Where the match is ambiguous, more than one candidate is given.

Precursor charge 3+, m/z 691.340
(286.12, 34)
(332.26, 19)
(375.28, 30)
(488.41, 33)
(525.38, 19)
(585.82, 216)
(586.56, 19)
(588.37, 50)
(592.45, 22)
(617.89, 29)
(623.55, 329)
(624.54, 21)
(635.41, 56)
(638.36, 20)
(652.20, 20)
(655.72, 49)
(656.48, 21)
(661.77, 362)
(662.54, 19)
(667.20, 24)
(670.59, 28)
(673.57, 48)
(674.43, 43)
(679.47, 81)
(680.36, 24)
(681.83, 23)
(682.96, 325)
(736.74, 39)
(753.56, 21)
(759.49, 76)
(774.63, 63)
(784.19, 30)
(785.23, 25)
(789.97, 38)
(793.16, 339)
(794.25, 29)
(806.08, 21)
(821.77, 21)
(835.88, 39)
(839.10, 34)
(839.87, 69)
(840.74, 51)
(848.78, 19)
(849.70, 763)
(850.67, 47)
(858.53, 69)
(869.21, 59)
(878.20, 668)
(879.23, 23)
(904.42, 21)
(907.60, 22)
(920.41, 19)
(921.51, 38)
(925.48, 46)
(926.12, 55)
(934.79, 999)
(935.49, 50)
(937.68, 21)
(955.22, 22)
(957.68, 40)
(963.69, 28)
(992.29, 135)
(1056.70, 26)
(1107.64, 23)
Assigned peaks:
- 375.28: y4+
- 488.41: y5+
- 585.82: b9++ or b15+++
- 623.55: b16+++
- 635.41: b10++
- 661.77: b17+++
- 793.16: b13++
- 849.70: b14++
- 878.20: b15++
- 934.79: b16++
- 955.22: y17++
- 992.29: b17++
Potential peptides:
1. YLKDHHFDNVSDIIGLDA (confidence 99%)
Modifications: none
Calculated monoisotopic mass: 2071.0011 Da
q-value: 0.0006
Protein's organism: Staphylococcus aureus
Observed mass: 2070.998 Da
Order not shown by the fragments: L2-V10, S11-I13

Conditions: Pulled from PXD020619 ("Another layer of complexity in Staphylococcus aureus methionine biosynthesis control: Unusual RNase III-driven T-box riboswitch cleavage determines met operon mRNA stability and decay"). Organism of origin: Staphylococcus aureus subsp. aureus str. Newman. The protease used was trypsin. Ion dissociation was performed by CID. Fragment tolerance: 0.5 m/z.